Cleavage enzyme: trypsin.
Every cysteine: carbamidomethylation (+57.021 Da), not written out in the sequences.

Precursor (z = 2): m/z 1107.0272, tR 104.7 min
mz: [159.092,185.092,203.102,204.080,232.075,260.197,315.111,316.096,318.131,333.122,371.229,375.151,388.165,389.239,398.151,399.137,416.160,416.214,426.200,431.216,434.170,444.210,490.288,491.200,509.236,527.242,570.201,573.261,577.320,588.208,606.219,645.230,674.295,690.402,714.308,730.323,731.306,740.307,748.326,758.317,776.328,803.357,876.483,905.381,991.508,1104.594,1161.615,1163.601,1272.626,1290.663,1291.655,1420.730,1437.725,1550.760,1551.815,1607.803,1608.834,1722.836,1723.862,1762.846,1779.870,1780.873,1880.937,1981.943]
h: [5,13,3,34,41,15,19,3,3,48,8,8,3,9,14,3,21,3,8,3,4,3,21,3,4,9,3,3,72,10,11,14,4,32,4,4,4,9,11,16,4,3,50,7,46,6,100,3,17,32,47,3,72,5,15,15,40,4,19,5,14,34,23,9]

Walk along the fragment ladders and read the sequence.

The precursor m/z of 1107.0272 at charge 2+ translates to a neutral mass of 2212.040 Da.

From a start of water plus a proton (19.018), the y ions read from the C-terminal end:
y2 260.197: +241.179 = perhaps K + L/I (order unknown)
y3 389.239: +129.042 = E
y4 490.288: +101.049 = T
y5 577.320: +87.032 = S
y6 690.402: +113.082 = L/I
y7 876.483: +186.081 = W
y8 991.508: +115.025 = D
y9 1104.594: +113.086 = L/I
y10 1161.615: +57.021 = G
y11 1290.663: +129.048 = E
y12 1437.725: +147.062 = F
y(n) 1779.870: +342.145 = an open gap
y(n) 1880.937: +101.067 = T
MH+ exceeds the last y ion by 332.11, corresponding to an open gap

Start at 1.007 (a proton) and follow the b series from the N-terminus:
b2 232.075: +231.068 = perhaps A + C(+57.02) (order unknown)
b3 333.122: +101.047 = T
b4 434.170: +101.048 = T
b6 606.219: +172.049 = perhaps D + G (order unknown)
b8 776.328: +170.109 = perhaps A + V, or G + L/I (order unknown)

The steps fix <gap 231.068>TT<gap 172.049><gap 170.109>FEGLDWLSTE<gap 241.179>, where a mass stands for residues that they leave open. Leu and Ile weigh the same, so both are written L.

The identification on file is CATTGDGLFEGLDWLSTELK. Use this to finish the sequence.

The gap of 231.068 is C[+57.0215]A, calculated 231.068.
The gap of 172.049 is GD, calculated 172.048.
The gap of 170.109 is GL, calculated 170.106.
The gap of 241.179 is LK, calculated 241.179.
Total: 2212.036 Da calculated, 2212.040 Da from the precursor.

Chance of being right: 99%
Marked peaks: 1161.615 -> y10+ | 577.320 -> y5+ | 1437.725 -> y12+ | 876.483 -> y7+ | 333.122 -> b3+ | 1291.655 -> y11+ iso1 | 991.508 -> y8+ | 232.075 -> b2+ | 204.080 -> a2+ | 1290.663 -> y11+ | 690.402 -> y6+ | 1880.937 -> y17+ | 490.288 -> y4+ | 416.160 -> b4-H2O+ | 315.111 -> b3-H2O+ | 758.317 -> b8-H2O+ | 260.197 -> y2+ | 1779.870 -> y16+ | 645.230 -> b7-H2O+ | 185.092 -> int TT-H2O | 606.219 -> b6+ | 748.326 -> a8+ | 588.208 -> b6-H2O+ | 389.239 -> y3+ | 375.151 -> int TTGD | 371.229 -> y3-H2O+ | 905.381 -> b9-H2O+ | 1104.594 -> y9+ | 159.092 -> imm(W) | 1762.846 -> y16-NH3+ | 776.328 -> b8+ | 434.170 -> b4+ | 318.131 -> int STE | 431.216 -> int LSTE | 203.102 -> int TT